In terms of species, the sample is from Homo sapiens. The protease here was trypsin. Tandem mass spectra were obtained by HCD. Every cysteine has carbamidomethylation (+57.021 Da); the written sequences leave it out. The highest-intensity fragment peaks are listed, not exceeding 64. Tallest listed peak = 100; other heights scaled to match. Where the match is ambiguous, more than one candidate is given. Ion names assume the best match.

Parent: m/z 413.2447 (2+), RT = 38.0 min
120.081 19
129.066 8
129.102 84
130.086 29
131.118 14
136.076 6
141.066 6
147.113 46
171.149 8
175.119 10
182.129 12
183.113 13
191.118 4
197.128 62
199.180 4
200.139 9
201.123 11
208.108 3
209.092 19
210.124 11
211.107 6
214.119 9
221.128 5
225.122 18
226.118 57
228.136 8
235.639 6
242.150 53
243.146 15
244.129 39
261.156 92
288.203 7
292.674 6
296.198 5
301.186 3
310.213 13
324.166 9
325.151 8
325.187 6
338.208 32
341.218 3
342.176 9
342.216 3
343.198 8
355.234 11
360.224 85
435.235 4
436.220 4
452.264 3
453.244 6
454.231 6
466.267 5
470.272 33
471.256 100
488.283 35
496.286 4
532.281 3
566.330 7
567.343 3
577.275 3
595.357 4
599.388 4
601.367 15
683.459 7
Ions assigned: 147.11 = y(1) +K, 261.16 = y(2) +N, 360.22 = y(3) +V, 488.28 = y(4) +Q, 601.37 = y(5) +L, 301.19 = y(5)++, 225.12 = b(2) +[Gln->pyro-Glu]-QL, 338.21 = b(3) +L, 466.27 = b(4) +Q, 129.10 = y(1)-H2O, 130.09 = y(1)-NH3, 243.15 = y(2)-H2O, 244.13 = y(2)-NH3, 342.22 = y(3)-H2O, 343.20 = y(3)-NH3, 470.27 = y(4)-H2O, 471.26 = y(4)-NH3, 292.67 = y(5)-NH3++, 197.13 = a(2), 310.21 = a(3), 200.14 = int. QV-CO, 214.12 = int. VN, 228.14 = int. QV, 242.15 = int. LQ, 341.22 = int. LQV, 342.18 = int. QVN, 355.23 = int. LLQ
ID: [Gln->pyro-Glu]-QLLQVNK
ID confidence: 99%
Modifications: cyclisation to pyroglutamate on the N-terminus | Precursor mass error: -0.9 ppm | Intensity explained: 72% | Cleavages seen: 5 of 6 | Protein: Coiled-coil domain-containing protein 68 (CCDC68, Q9H2F9) | Residues: 154-160 | Stretches of unproven order: Q1-L2